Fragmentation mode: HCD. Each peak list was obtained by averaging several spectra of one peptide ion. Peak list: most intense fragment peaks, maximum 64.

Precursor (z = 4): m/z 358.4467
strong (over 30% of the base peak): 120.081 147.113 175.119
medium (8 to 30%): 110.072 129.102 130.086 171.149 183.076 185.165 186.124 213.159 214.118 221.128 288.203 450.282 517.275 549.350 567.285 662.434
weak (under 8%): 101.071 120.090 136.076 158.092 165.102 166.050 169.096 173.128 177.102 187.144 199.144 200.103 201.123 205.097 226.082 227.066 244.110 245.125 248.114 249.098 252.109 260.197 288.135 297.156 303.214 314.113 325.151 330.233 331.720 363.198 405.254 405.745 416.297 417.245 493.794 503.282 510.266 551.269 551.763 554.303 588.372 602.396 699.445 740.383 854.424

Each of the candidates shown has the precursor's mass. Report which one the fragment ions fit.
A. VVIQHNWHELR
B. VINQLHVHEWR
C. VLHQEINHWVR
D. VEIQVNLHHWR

Pick A, VVIQHNWHELR.

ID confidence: 0.99
Ions assigned:
Q immonium	101.07
H immonium	110.07
y1-NH3	158.09
a2	171.15
y1	175.12
b2	199.14
y2	288.20
y3	417.25
y8-H2O++	551.27
y8-NH3++	551.76
y4	554.30
y5	740.38
y6	854.42